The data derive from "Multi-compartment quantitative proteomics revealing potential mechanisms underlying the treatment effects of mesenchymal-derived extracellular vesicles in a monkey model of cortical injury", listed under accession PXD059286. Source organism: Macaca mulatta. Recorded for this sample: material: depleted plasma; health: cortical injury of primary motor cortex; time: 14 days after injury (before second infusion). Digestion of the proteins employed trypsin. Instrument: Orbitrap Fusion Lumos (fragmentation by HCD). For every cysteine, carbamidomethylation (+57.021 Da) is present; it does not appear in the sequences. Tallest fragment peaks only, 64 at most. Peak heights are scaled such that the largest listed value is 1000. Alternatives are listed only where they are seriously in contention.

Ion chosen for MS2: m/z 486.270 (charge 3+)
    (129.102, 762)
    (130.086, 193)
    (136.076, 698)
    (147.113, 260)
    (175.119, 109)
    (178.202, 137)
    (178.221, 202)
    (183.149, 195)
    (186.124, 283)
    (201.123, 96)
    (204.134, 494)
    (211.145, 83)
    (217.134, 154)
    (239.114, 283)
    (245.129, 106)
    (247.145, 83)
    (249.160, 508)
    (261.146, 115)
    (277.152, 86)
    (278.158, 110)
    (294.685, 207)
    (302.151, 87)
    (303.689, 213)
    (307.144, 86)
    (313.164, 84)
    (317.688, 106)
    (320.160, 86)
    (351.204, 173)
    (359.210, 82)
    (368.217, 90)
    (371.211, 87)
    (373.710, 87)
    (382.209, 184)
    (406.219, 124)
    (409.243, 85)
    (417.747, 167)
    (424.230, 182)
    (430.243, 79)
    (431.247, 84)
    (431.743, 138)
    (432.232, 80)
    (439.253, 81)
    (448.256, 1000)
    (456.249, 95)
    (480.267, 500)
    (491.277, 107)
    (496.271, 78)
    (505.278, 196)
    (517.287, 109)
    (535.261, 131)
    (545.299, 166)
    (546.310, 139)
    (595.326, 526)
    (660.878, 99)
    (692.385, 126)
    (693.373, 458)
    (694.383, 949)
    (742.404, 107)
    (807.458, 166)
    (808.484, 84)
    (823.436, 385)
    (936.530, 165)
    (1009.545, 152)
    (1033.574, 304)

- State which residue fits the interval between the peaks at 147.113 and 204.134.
  That is a gap of 57.021, so it matches glycine (G) (residue mass 57.021).

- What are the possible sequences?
    HTGKPLEVFPFGK (prob. 0.99)

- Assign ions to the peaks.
  129.102 y(1)-H2O; 130.086 y(1)-NH3; 147.113 y(1); 183.149 internal PL-CO; 186.124 y(2)-H2O; 204.134 y(2); 211.145 internal PL; 217.134 internal FP-CO; 239.114 b(2); 245.129 internal FP; 247.145 internal VF; 261.146 b(5)++; 302.151 internal PFG; 317.688 b(6)++; 351.204 y(3); 382.209 b(7)++; 406.219 b(4)-H2O; 424.230 b(4); 430.243 y(4)-H2O; 431.743 b(8)++; 439.253 internal PLEV; 448.256 y(4); 480.267 precursor-H2O+++; 496.271 b(9)-H2O++; 505.278 b(9)++; 517.287 y(9)++; 595.326 y(5); 823.436 y(7); 1009.545 b(9); 1033.574 y(9)

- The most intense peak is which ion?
  For m/z 448.256, the assignment is y(4): the last 4 residues (PFGK), charge 1+.

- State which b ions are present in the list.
  b2, b4, b5, b6, b7, b8 and b9.

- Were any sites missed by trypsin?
  No site was missed.